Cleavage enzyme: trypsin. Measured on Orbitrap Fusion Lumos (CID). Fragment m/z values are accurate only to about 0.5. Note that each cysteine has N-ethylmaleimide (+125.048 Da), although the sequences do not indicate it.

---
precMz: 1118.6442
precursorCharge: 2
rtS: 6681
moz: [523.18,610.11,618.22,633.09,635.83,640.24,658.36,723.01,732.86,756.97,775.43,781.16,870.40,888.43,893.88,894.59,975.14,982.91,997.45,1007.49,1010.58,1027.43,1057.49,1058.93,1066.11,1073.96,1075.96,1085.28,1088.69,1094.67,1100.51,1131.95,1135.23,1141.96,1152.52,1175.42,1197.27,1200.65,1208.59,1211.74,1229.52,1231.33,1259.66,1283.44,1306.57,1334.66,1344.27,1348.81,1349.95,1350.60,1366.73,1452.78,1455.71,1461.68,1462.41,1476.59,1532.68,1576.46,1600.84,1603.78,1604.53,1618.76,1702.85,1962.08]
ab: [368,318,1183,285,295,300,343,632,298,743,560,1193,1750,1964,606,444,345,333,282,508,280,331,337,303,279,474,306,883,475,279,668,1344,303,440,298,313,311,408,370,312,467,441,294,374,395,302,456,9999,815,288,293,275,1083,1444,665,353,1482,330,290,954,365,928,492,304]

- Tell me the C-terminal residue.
  Lysine, symbol K.

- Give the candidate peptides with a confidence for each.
  FSSVIVAALPMLIIYPFVQK
Match probability: 0.99
Lower-ranked matches: none found

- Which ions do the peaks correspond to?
  y5 618.22, y6 781.16, y8 1007.49, y11 1348.81, y12 1461.68, y13 1532.68, y14 1603.78, y15 1702.85, b6 633.09, b8 775.43, b9 888.43, b12 1229.52, b14 1455.71, b15 1618.76, b18 1962.08, b9-H2O 870.40, b15-H2O 1600.84, y11 M+1 1349.95